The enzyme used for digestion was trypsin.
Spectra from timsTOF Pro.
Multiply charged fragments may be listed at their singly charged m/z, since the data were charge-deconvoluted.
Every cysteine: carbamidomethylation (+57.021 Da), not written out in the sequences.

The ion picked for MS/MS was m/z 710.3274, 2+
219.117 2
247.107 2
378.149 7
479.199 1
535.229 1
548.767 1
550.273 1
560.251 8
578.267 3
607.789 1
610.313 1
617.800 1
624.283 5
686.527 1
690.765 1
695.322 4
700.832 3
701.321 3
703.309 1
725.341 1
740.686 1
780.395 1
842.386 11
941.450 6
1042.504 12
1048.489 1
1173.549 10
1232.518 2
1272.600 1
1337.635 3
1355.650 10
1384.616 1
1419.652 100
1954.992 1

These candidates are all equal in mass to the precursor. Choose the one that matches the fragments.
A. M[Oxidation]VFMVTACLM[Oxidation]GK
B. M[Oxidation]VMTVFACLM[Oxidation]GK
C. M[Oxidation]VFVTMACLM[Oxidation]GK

B.

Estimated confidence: very strong, 99%
Assignments:
1419.652,precursor
1042.504,y9
842.386,y7
1173.549,y10
560.251,b5-H2O
378.149,b3
941.450,y8
624.283,y5
695.322,y6
701.321,precursor-H2O^2+
578.267,b5
247.107,b2
219.117,a2
725.341,b6
550.273,a5
479.199,b4
1272.600,y11